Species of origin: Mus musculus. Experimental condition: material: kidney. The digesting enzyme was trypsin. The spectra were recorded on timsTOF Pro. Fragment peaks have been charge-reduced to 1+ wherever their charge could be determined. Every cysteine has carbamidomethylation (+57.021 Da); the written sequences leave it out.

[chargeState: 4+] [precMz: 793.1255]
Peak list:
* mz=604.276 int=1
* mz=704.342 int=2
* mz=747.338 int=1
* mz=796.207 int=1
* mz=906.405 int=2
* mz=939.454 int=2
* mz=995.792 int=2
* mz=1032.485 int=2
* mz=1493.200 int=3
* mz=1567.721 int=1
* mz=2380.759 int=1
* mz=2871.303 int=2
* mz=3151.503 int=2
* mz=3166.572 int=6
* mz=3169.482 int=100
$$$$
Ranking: {"AINEAYK[+86.0368]EDYHKSLEDALSSDTSGHFR": "20%", "AINEAYKEDYHK[+86.0368]SLEDALSSDTSGHFR": "15%"}
Measured neutral mass: 3168.473 Da
Marked peaks, assuming the first: y6 at 704.342 | y8 at 906.405 | y24 at 2871.303 | y25++ at 1493.200 | y25+++ at 995.792 | b15++ at 939.454 | b17++ at 1032.485 | precursor at 3169.482